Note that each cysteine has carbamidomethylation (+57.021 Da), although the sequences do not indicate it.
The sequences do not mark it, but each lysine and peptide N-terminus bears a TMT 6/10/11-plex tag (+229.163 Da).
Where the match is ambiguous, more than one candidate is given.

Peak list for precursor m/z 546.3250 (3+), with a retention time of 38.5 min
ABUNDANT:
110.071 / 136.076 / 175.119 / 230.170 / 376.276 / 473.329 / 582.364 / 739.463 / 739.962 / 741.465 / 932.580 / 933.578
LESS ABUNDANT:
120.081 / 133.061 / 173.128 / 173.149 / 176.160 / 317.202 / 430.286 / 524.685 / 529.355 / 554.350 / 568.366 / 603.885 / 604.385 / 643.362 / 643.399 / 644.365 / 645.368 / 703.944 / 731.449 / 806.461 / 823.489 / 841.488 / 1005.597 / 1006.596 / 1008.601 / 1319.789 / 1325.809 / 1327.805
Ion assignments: imm(H) 110.071; cleaved tag 230.170; y1 376.276
Hits:
1. ILMAHDIHTK (toss-up, 60%)
Precursor neutral mass: 1635.953 Da

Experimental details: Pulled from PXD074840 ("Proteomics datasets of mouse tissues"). The sample material stems from Mus musculus. Sample conditions: strain: C57BL/6N; sex: male and female mixed in TMT set. The proteins underwent trypsin digestion. Fragmentation was carried out by HCD, with Orbitrap Exploris 240 as the instrument.